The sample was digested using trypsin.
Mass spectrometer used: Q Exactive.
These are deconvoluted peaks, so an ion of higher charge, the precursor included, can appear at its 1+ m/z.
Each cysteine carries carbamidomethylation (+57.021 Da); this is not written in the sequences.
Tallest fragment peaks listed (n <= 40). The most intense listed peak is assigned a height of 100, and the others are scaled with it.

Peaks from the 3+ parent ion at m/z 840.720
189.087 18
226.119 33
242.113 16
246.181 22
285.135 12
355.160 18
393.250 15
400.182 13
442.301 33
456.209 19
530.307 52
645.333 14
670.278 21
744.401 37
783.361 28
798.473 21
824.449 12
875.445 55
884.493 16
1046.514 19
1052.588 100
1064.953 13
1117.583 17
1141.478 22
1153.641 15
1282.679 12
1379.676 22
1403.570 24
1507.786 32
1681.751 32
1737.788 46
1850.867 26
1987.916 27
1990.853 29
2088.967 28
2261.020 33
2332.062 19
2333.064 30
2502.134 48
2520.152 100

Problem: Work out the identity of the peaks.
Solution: 246.18 y2; 393.25 y3; 530.31 y4; 645.33 y5; 744.40 y6; 875.45 y7; 1117.58 y9; 1379.68 y11; 1737.79 y15; 1850.87 y16; 1987.92 y17; 2088.97 y18; 2261.02 y20; 2332.06 y21; 189.09 b2; 670.28 b7; 783.36 b8; 1141.48 b12; 1403.57 b14; 1990.85 b19; 242.11 b3-H2O; 2520.15 p; 285.14 internal HF; 2333.06 y21 isotope

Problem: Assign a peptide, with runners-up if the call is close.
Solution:
* STAGDTHLGGEDFDNKMVDHFVK: very strong

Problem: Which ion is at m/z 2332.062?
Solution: The peak at m/z 2332.062 is y21: the last 21 residues (AGDTHLGGEDFDNKMVDHFVK), charge 1+.